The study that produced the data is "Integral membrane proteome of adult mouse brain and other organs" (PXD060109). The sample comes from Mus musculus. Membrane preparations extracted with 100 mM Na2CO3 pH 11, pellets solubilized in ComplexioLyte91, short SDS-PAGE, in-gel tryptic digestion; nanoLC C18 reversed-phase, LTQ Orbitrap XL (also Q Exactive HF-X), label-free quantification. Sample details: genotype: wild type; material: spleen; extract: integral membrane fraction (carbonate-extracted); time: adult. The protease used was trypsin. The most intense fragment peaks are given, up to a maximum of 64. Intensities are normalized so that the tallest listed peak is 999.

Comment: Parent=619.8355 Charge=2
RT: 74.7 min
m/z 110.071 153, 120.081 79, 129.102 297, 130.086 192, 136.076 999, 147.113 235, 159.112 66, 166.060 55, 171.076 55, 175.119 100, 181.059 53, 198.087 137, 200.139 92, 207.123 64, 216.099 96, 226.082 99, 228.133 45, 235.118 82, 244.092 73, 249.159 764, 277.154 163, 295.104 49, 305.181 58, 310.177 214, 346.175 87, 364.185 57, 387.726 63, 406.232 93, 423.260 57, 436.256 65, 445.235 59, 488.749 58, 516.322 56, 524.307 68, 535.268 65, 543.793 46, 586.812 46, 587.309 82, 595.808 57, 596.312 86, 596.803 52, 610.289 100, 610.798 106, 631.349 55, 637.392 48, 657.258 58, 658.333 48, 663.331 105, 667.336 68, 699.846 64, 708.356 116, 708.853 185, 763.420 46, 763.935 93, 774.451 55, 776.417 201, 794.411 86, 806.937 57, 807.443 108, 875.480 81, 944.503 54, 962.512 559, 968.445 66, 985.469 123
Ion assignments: [(147.113, "y1 +K"), (305.181, "y3 +AS"), (406.232, "y4 +T"), (535.268, "y5 +E"), (663.331, "y6 +Q"), (776.417, "y7 +L"), (875.480, "y8 +V"), (962.512, "y9 +S"), (277.154, "b2 +YI"), (364.185, "b3 +S"), (129.102, "y1-H2O"), (130.086, "y1-NH3"), (944.503, "y9-H2O"), (346.175, "b3-H2O"), (249.159, "a2"), (136.076, "immonium Y")]
First choice: YISVLQETASK
Confidence: almost certain
Also possible: -
PTMs: none; Elemental formula: C55H91N13O19; Calculated monoisotopic mass: 1237.6554 Da; Error: +0.8 ppm; Bond coverage: 8 of 10; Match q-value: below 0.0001; Protein: Multimerin-1 (Mmrn1, B2RPV6); Species: Mus musculus; Precursor neutral mass: 1237.656 Da